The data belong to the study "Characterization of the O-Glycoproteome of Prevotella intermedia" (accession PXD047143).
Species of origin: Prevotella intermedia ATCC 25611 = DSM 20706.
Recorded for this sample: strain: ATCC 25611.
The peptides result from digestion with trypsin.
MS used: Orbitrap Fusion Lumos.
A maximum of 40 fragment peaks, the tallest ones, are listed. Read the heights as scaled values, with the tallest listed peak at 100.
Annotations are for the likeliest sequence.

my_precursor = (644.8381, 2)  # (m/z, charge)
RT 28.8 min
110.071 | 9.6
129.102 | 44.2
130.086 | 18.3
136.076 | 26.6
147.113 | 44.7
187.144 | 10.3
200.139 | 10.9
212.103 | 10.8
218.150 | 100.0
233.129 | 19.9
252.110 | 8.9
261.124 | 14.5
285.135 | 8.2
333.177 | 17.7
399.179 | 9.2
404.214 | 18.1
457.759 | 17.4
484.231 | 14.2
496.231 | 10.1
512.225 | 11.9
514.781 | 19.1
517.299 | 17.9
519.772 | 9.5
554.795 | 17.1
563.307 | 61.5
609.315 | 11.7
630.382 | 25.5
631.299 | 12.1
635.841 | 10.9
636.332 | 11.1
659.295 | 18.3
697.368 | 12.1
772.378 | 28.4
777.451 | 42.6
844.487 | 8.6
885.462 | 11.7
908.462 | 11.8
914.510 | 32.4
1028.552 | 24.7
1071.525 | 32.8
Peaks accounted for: 147.113 -> y1 +K, 218.150 -> y2 +A, 333.177 -> y3 +D, 404.214 -> y4 +A, 517.299 -> y5 +I, 630.382 -> y6 +I, 777.451 -> y7 +F, 914.510 -> y8 +H, 457.759 -> y8^2, 1028.552 -> y9 +N, 514.781 -> y9^2, 563.307 -> y10^2 +P, 261.124 -> b2 +YP, 512.225 -> b4 +NH, 659.295 -> b5 +F, 772.378 -> b6 +I, 885.462 -> b7 +I, 1071.525 -> b9 +AD, 129.102 -> y1-18, 130.086 -> y1-17, 200.139 -> y2-18, 554.795 -> y10-17^2, 233.129 -> a2, 484.231 -> a4, 631.299 -> a5, 212.103 -> int PN, 252.110 -> int NH, 285.135 -> int HF, 399.179 -> int NHF, 496.231 -> int PNHF, 609.315 -> int PNHFI, 110.071 -> immonium H, 136.076 -> immonium Y
Possible sequences:
1. YPNHFIIADAK | 99%
Modified residues: none
Molecular formula: C61H89N15O16
Calculated monoisotopic mass: 1287.6612 Da
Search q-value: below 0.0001
Stretches of unproven order: none